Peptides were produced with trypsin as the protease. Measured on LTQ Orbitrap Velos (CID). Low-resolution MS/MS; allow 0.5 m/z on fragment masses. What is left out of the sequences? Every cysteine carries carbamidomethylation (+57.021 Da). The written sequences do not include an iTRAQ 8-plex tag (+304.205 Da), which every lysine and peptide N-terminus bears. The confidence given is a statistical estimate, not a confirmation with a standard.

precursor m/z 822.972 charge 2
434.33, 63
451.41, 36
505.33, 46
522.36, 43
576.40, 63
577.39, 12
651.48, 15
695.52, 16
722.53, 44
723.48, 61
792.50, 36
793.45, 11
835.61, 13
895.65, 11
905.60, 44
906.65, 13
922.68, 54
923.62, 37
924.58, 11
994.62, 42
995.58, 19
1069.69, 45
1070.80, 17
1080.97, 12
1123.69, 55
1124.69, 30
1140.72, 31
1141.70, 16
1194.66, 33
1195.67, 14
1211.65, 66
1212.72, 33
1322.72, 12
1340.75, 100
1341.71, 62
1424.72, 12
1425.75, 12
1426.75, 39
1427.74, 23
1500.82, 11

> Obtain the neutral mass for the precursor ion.
Using (m/z − 1.00728) × 2, the mass is 1643.929 Da.

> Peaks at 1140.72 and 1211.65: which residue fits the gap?
The observed gap, 70.93, agrees with the residue mass of alanine (A), 71.04.

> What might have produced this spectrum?
- EAAFSLAEAK: confident, 99%

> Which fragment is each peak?
451.41 y1 | 522.36 y2 | 651.48 y3 | 722.53 y4 | 835.61 y5 | 922.68 y6 | 1069.69 y7 | 1140.72 y8 | 1211.65 y9 | 434.33 b1 | 505.33 b2 | 576.40 b3 | 723.48 b4 | 994.62 b7 | 1123.69 b8 | 1194.66 b9 | 792.50 b5-H2O | 695.52 a4 | 895.65 a6 | 905.60 b6-H2O or y6-NH3 | 577.39 b3 isotope | 793.45 b5-H2O isotope | 995.58 b7 isotope | 1070.80 y7 isotope | 1124.69 b8 isotope | 1141.70 y8 isotope | 1195.67 b9 isotope | 1212.72 y9 isotope

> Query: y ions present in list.
y1, y2, y3, y4, y5, y6, y7, y8 and y9.

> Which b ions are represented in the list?
b1, b2, b3, b4, b7, b8 and b9.

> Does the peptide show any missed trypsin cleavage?
Missed cleavages: none.